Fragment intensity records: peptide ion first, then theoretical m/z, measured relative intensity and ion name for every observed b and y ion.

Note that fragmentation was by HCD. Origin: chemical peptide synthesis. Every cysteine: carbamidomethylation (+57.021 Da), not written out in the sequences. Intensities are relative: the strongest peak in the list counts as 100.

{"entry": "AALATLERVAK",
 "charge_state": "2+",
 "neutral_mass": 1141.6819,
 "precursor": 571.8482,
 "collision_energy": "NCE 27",
 "mz_values": [147.1128, 218.1499, 256.1656, 317.2183, 327.2027, 408.7505, 413.7427, 428.2504, 444.2691, 463.2769, 473.3195, 500.8111, 536.3297, 541.3344, 602.3621, 670.3770, 715.4461, 816.4938, 826.4781, 887.5309, 925.5466, 996.5837, 1000.6149],
 "intensity_values": [26, 17, 65, 4, 22, 13, 10, 10, 35, 5, 17, 96, 22, 3, 30, 5, 44, 100, 7, 82, 20, 26, 19],
 "ion": ["y1", "y2", "b3", "y3", "b4", "y7++", "b8++", "b5", "y8++", "b9++", "y4", "y9++", "y10++", "b6", "y5", "b7", "y6", "y7", "b8", "y8", "b9", "b10", "y9"]}

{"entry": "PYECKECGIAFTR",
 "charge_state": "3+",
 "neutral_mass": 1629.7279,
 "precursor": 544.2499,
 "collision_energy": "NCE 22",
 "mz_values": [261.1234, 276.1666, 339.6494, 390.1660, 404.1707, 412.7078, 423.2350, 484.1860, 494.2722, 512.6968, 541.2766, 550.1966, 569.2388, 604.7574, 607.3562, 621.2919, 664.3777, 678.2916, 685.8132, 767.3448, 807.3342, 824.4083, 953.4509, 1024.3862, 1081.5459],
 "intensity_values": [21, 1, 1, 8, 4, 3, 9, 9, 33, 6, 4, 4, 16, 4, 4, 32, 11, 4, 100, 90, 1, 7, 4, 1, 1],
 "ion": ["b2", "y2", "b5++", "b3", "b6++", "y7++", "y3", "b7++", "y4", "b8++", "y9++", "b4", "b9++", "b10++", "y5", "y10++", "y6", "b5", "y11++", "y12++", "b6", "y7", "y8", "b8", "y9"]}

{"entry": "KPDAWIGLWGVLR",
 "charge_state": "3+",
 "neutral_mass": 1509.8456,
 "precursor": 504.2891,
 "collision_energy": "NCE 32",
 "mz_values": [175.1190, 226.1550, 288.2030, 299.6528, 315.6897, 356.1949, 384.7056, 387.2714, 412.2191, 444.2929, 534.2873, 598.2984, 630.3722, 711.3824, 743.4563, 768.4039, 800.4777, 881.4880],
 "intensity_values": [18, 2, 8, 3, 8, 1, 1, 9, 4, 100, 2, 31, 83, 8, 10, 56, 26, 34],
 "ion": ["y1", "b2", "y2", "b5++", "y5++", "b6++", "b7++", "y3", "b4", "y4", "b9++", "b5", "y5", "b6", "y6", "b7", "y7", "b8"]}

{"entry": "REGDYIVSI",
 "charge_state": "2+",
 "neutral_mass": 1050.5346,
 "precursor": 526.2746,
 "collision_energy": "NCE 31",
 "mz_values": [132.1019, 219.1339, 318.2024, 367.6770, 458.1994, 460.7273, 621.2627, 734.3468, 833.4152, 920.4472],
 "intensity_values": [30, 77, 3, 2, 28, 1, 59, 100, 68, 15],
 "ion": ["y1", "y2", "y3", "b6++", "b4", "b8++", "b5", "b6", "b7", "b8"]}

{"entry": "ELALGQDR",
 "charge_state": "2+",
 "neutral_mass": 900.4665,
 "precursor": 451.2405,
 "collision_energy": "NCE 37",
 "mz_values": [175.1190, 243.1339, 290.1459, 294.6586, 314.1711, 418.2045, 475.2259, 588.3100, 659.3471, 772.4312],
 "intensity_values": [46, 19, 6, 3, 4, 6, 100, 41, 58, 4],
 "ion": ["y1", "b2", "y2", "y5++", "b3", "y3", "y4", "y5", "y6", "y7"]}

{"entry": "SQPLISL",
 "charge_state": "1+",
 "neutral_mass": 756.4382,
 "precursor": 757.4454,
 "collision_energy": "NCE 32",
 "mz_values": [216.0979, 219.1339, 313.1506, 332.2180, 426.2347, 539.3188, 542.3548],
 "intensity_values": [96, 11, 41, 19, 66, 20, 100],
 "ion": ["b2", "y2", "b3", "y3", "b4", "b5", "y5"]}

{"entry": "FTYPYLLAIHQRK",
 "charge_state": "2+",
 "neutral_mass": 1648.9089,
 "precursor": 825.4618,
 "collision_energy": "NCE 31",
 "mz_values": [147.1128, 249.1234, 303.2139, 412.1867, 431.2725, 489.8140, 568.3314, 571.3456, 619.8720, 672.3028, 681.4155, 701.4037, 751.9276, 752.4526, 785.3868, 865.5366, 969.5081, 978.6207, 1141.6841, 1219.6510, 1238.7368, 1401.8002],
 "intensity_values": [1, 14, 4, 1, 8, 6, 23, 4, 100, 1, 17, 37, 6, 37, 3, 36, 1, 18, 15, 1, 67, 7],
 "ion": ["y1", "b2", "y2", "b3", "y3", "y8++", "y4", "y9++", "y10++", "b5", "y5", "y11++", "y12++", "y6", "b6", "y7", "b8", "y8", "y9", "b10", "y10", "y11"]}

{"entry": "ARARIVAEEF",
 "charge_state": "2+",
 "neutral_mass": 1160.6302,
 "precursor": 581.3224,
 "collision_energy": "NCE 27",
 "mz_values": [166.0863, 228.1455, 295.1288, 334.2217, 369.7403, 424.1714, 434.2616, 498.7829, 545.8038, 934.4993],
 "intensity_values": [31, 10, 5, 7, 5, 4, 66, 100, 3, 24],
 "ion": ["y1", "b2", "y2", "b6++", "b7++", "y3", "b8++", "b9++", "y9++", "y8"]}

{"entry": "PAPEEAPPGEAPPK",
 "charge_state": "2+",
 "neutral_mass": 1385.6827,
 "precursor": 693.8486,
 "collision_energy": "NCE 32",
 "mz_values": [169.0972, 244.1656, 266.1499, 341.2183, 395.1925, 396.7162, 412.2554, 524.2351, 541.2980, 595.2722, 598.3195, 609.8037, 645.3223, 695.3723, 789.3777, 792.4250, 863.4622, 975.4418, 992.5048, 1046.4789, 1121.5474, 1218.6001, 1289.6372],
 "intensity_values": [17, 8, 1, 42, 5, 8, 13, 7, 1, 7, 3, 54, 3, 14, 1, 100, 24, 3, 25, 4, 14, 15, 3],
 "ion": ["b2", "y2", "b3", "y3", "b4", "y8++", "y4", "b5", "y5", "b6", "y6", "y12++", "y13++", "y7", "b8", "y8", "y9", "b10", "y10", "b11", "y11", "y12", "y13"]}

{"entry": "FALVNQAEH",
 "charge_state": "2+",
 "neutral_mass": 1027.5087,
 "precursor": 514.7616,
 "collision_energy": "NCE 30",
 "mz_values": [156.0768, 219.1128, 285.1194, 299.6326, 332.1969, 349.1668, 356.1565, 405.7089, 431.2653, 441.2274, 484.2150, 598.2579, 697.3264, 810.4105, 881.4476],
 "intensity_values": [19, 100, 15, 4, 44, 5, 19, 14, 4, 2, 9, 98, 81, 69, 25],
 "ion": ["y1", "b2", "y2", "y5++", "b3", "y6++", "y3", "y7++", "b4", "y8++", "y4", "y5", "y6", "y7", "y8"]}

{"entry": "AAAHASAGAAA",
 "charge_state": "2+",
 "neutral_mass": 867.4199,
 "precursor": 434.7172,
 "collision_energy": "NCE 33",
 "mz_values": [143.0815, 161.0921, 319.1562, 351.1775, 422.2146, 509.2467, 580.2838, 637.3052, 708.3423, 779.3795],
 "intensity_values": [12, 53, 11, 16, 26, 20, 10, 87, 100, 10],
 "ion": ["b2", "y2", "b8++", "b4", "b5", "b6", "b7", "b8", "b9", "b10"]}

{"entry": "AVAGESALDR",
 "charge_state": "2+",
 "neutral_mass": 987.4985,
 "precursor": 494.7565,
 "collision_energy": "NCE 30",
 "mz_values": [171.1128, 175.1190, 242.1499, 290.1459, 299.1714, 403.2299, 409.7038, 459.2380, 474.2671, 561.2991, 690.3417, 747.3632, 818.4003],
 "intensity_values": [53, 13, 8, 4, 2, 9, 2, 1, 9, 29, 9, 41, 100],
 "ion": ["b2", "y1", "b3", "y2", "b4", "y3", "y8++", "y9++", "y4", "y5", "y6", "y7", "y8"]}

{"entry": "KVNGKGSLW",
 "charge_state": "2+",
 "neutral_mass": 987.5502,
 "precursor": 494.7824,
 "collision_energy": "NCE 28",
 "mz_values": [205.0972, 228.1707, 318.1812, 336.1954, 342.2136, 392.7374, 399.2350, 462.2347, 527.3300, 584.3515, 590.3297, 647.3511, 671.3835, 761.3940, 784.4676, 860.4625],
 "intensity_values": [80, 15, 12, 2, 6, 35, 2, 5, 14, 6, 6, 19, 14, 100, 72, 65],
 "ion": ["y1", "b2", "y2", "b7++", "b3", "b8++", "b4", "y4", "b5", "b6", "y5", "y6", "b7", "y7", "b8", "y8"]}